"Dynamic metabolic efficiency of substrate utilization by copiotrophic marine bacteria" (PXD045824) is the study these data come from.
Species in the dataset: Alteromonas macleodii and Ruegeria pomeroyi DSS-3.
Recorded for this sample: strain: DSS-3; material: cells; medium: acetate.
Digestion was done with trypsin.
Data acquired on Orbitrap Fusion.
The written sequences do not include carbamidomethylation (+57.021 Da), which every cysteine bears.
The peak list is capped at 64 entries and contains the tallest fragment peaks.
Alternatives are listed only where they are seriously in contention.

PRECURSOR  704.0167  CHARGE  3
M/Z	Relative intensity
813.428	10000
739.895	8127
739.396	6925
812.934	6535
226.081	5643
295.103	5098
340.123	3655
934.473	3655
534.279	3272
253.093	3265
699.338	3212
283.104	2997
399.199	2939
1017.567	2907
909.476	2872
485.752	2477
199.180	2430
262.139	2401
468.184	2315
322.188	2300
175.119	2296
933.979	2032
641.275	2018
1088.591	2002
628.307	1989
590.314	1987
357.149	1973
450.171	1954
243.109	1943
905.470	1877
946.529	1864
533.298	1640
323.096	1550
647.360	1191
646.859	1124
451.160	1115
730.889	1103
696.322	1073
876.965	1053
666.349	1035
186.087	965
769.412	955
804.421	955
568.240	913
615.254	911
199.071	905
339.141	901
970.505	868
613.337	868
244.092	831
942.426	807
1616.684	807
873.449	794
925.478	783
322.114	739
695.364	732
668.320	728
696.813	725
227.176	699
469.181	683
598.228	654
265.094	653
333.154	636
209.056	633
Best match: ENGGQFANINRPIAGATHDK
Match probability: 99%
Elemental formula: C89H140N30O30
Theoretical neutral mass: 2109.0352 Da
Error: -3.3 ppm
Intensity explained: 58%
Bond coverage: 13 of 19
Protein match: Glutathione S-transferase family protein (SPO0953, Q5LUU9)
Taxon: Ruegeria pomeroyi
Precursor neutral mass: 2109.028 Da
Stretches of unproven order: E1-N2, A7-N8, P12-I13, G15-T17, D19-K20
Labelled peaks: 186.087 is int GQ, 226.081 is b2-H2O, 243.109 is int GGQ, 244.092 is b2, 253.093 is int HD, 262.139 is y2, 283.104 is b3-H2O, 333.154 is int GQF, 340.123 is b4-H2O, 357.149 is int NGGQ, 399.199 is y3, 468.184 is b5-H2O, 533.298 is y10^2, 590.314 is y11^2, 615.254 is b6-H2O, 628.307 is y6, 646.859 is y12^2, 647.360 is y12^2 13C, 695.364 is y13-NH3^2, 699.338 is y7, 730.889 is y14-NH3^2, 739.396 is y14^2, 739.895 is y14^2 13C, 804.421 is y15-NH3^2, 812.934 is y15^2, 876.965 is y16^2, 905.470 is y17^2, 909.476 is y9, 925.478 is y18-NH3^2, 933.979 is y18^2, 934.473 is y18^2 13C